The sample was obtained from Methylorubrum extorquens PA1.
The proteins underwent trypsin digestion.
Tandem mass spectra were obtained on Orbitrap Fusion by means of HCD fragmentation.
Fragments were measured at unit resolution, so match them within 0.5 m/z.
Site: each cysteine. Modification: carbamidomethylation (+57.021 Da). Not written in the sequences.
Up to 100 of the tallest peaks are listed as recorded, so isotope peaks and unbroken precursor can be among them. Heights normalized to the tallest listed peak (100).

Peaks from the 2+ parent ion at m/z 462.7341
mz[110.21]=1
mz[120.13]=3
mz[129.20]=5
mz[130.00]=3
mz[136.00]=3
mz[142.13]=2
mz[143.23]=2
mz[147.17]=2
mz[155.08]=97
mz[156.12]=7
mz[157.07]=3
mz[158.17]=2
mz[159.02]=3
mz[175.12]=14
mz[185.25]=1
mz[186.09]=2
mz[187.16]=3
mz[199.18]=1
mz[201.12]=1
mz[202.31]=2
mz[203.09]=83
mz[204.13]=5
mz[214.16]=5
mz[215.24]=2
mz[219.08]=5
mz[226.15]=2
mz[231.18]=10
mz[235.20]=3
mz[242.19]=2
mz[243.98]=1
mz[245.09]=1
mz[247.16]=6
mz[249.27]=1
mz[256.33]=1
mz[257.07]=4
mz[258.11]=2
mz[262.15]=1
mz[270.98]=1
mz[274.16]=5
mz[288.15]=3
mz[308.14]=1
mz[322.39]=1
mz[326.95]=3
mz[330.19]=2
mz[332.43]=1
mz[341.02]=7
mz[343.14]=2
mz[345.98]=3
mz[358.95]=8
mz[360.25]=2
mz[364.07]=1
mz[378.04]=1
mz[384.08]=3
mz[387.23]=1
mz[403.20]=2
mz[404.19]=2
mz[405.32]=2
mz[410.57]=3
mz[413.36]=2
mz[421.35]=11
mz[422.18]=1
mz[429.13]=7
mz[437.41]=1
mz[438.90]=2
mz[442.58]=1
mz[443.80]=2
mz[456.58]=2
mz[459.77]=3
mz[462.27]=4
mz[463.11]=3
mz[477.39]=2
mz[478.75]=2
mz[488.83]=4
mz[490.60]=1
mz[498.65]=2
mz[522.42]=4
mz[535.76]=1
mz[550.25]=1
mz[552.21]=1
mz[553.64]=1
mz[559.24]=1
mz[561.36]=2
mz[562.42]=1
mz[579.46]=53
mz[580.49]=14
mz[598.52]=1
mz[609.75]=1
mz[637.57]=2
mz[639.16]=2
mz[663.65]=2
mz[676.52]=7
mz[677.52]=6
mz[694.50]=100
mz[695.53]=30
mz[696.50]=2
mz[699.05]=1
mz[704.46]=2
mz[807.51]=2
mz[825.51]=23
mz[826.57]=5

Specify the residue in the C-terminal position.
Arginine, R.

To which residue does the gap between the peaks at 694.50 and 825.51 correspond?
For a gap of 131.01, the match is methionine (M), with residue mass 131.04.

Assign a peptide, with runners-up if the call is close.
#1 VMDGTFVR, 99%

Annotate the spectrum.
- 120.13: F immonium
- 175.12: y1
- 203.09: a2
- 231.18: b2
- 421.35: y3
- 422.18: y3 13C
- 522.42: y4
- 561.36: y5-H2O
- 579.46: y5
- 580.49: y5 13C
- 676.52: y6-H2O
- 694.50: y6
- 695.53: y6 13C
- 825.51: y7
- 826.57: y7 13C

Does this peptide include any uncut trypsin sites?
The peptide contains none.

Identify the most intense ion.
Identity of m/z 694.50: y6 - the last 6 residues (DGTFVR), charge 1+.